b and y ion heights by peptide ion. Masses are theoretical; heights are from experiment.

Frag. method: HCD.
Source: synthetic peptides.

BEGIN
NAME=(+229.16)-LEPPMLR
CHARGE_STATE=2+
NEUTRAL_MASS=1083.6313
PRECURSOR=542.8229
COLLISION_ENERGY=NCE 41
175.119: 77 y1
288.203: 7 y2
343.254: 37 b1
472.297: 100 b2
516.296: 7 y4
569.350: 36 b3
613.349: 96 y5
666.402: 3 b4
742.392: 8 y6
797.443: 18 b5
END

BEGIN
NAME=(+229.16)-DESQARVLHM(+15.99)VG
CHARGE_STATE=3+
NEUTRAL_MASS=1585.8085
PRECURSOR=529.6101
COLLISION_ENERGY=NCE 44
175.108: 4 y2
322.143: 2 y3
345.197: 25 b1
458.738: 80 b6++
474.240: 13 b2
508.272: 55 b7++
561.272: 7 b3
564.814: 100 b8++
633.344: 31 b9++
689.330: 7 b4
760.367: 4 b5
1015.537: 1 b7
1128.621: 2 b8
END

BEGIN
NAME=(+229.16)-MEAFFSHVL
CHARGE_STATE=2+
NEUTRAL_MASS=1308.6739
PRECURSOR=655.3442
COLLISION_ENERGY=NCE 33
231.170: 6 y2
361.211: 2 b1
368.229: 10 y3
455.261: 4 y4
490.253: 5 b2
540.263: 95 b7++
561.290: 10 b3
589.797: 34 b8++
602.330: 1 y5
708.359: 29 b4
855.427: 31 b5
942.459: 100 b6
1079.518: 4 b7
END

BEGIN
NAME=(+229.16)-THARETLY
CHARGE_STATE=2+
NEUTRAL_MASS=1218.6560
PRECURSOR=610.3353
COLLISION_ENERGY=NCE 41
182.081: 38 y1
295.165: 22 y2
331.218: 62 b1
348.211: 67 b4++
412.732: 38 b5++
445.230: 9 y7++
463.256: 56 b6++
468.277: 100 b2
519.798: 36 b7++
539.314: 58 b3
681.357: 13 y5
752.394: 38 y6
889.453: 44 y7
925.505: 4 b6
END